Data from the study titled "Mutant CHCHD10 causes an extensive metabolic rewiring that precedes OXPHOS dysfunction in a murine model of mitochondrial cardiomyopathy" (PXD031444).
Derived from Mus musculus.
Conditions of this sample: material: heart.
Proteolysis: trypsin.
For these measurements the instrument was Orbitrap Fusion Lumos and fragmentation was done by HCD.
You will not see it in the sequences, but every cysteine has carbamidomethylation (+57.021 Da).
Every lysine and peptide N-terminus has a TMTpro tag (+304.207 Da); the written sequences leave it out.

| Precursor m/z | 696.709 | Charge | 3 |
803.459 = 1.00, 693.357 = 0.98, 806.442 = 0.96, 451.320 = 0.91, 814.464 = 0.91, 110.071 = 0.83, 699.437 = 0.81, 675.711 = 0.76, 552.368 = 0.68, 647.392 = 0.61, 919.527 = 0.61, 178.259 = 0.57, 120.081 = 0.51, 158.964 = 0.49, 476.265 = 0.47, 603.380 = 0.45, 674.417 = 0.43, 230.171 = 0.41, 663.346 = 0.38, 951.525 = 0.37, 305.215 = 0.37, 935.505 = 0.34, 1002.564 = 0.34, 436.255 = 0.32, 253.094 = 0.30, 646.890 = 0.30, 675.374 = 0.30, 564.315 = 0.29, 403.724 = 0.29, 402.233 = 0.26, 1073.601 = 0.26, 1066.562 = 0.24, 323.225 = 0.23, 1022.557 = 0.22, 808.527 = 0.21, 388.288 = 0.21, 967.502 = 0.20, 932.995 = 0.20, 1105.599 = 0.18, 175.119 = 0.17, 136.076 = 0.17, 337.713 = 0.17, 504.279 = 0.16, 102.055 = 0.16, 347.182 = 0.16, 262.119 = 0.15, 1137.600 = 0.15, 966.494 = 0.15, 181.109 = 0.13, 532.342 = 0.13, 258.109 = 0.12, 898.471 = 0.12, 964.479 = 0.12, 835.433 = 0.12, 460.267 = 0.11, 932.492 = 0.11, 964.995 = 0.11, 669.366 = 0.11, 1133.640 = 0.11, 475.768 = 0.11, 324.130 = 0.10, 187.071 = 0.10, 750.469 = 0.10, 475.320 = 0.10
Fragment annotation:
y1: 451.320
y2: 552.368
y3: 699.437
y4: 814.464
y5: 951.525
y5^2+: 476.265
y6: 1022.557
b1: 436.255
b2: 564.315
b3: 693.357
b4: 806.442
b5: 919.527
b6: 1066.562
b7: 1137.600
y7-CH4SO: 1105.599
b6-CH4SO: 1002.564
b7-CH4SO: 1073.601
prec-CH4SO^3+: 675.374
HD internal: 253.094
QE internal: 258.109
AHD internal: 324.130
Imm-E: 102.055
Imm-H: 110.071
Imm-F: 120.081
tag ion: 305.215
Peptide candidates:
1) MQELLM[+15.9949]AHDFTK - 99%
Modified residues: oxidation on M6
Formula: C80[13C]14H152N18[15N]4O26S2
Monoisotopic mass: 2087.1041 Da
Explained intensity: 53%
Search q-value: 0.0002
Neutral mass: 2087.105 Da